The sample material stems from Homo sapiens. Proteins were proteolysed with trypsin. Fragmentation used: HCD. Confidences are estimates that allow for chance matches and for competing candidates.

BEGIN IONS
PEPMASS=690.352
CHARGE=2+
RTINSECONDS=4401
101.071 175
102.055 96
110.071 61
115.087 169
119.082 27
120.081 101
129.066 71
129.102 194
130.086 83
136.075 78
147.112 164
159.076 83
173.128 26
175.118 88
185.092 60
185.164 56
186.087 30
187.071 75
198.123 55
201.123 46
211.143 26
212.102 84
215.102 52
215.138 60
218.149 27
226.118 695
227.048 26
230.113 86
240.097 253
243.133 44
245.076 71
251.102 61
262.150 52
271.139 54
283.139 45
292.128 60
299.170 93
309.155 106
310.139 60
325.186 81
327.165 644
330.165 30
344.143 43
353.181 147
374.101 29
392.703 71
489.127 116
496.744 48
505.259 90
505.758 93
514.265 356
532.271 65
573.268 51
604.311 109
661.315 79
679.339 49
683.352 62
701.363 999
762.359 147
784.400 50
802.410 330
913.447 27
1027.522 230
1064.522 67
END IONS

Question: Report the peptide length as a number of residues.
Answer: The peptide is 12 residues long.

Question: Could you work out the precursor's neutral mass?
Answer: Neutral mass = 2 × (m/z − 1.00728) = 1378.689 Da.

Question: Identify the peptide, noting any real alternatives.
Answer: (pyro)-QQLPQTPPSC(cam)LK [very high]

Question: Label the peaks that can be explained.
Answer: Q immonium 101.07; y1-H2O 129.10; y1-NH3 130.09; y1 147.11; internal-PS 185.09; internal-PQ-CO 198.12; internal-LP 211.14; a2 212.10; internal-PQ 226.12; internal-QT 230.11; b2 240.10; internal-PQT-H2O 309.16; a3 325.19; internal-PQT 327.17; b3 353.18; y7-H2O^2+ 392.70; y9-H2O^2+ 505.26; y9-H2O^2+ 13C 505.76; y9^2+ 514.27; y5 604.31; b6 679.34; y6-H2O 683.35; y6 701.36; y7-H2O 784.40; y7 802.41; y8-NH3 913.45; y9 1027.52

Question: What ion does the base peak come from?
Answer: m/z 701.363 = y6; the last 6 residues (PPSCLK), charge 1+.